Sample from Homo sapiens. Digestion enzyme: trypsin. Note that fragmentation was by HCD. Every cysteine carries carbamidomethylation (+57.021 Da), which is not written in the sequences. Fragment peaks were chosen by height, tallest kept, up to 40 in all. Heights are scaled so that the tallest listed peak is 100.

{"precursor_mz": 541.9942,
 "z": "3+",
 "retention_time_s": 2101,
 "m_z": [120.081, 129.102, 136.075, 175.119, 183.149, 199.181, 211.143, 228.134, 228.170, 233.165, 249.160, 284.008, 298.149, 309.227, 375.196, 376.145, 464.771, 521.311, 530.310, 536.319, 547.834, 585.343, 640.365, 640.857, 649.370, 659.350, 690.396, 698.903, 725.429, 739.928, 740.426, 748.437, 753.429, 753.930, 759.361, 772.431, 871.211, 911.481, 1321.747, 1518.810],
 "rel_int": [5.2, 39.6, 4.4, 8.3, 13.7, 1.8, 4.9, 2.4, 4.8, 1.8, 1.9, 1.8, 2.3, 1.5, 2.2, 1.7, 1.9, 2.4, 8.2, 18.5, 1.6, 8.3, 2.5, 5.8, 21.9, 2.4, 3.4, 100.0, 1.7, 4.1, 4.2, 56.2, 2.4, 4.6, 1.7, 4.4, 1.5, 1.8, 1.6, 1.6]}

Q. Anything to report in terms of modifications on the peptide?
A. No modification to report.

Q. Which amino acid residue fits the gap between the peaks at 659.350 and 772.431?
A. A difference of 113.081 is observed; it matches leucine or isoleucine (L/I), residue mass 113.084.

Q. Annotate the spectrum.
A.
698.903	y12²⁺
748.437	y13²⁺
649.370	y11²⁺
536.319	prec-NH3³⁺
585.343	y10²⁺
175.119	y1
640.857	y11-NH3²⁺
211.143	b2-NH3
228.170	b2
772.431	y7
740.426	y13-NH3²⁺ iso1
739.928	y13-NH3²⁺
690.396	y12-NH3²⁺
640.365	y11-H2O²⁺
659.350	y6
521.311	y9²⁺
228.134	internal VQ
464.771	y8²⁺
725.429	b13²⁺
547.834	b9²⁺
309.227	b3-H2O

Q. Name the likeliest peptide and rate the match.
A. KVVQQLRLEAGLNR (very high)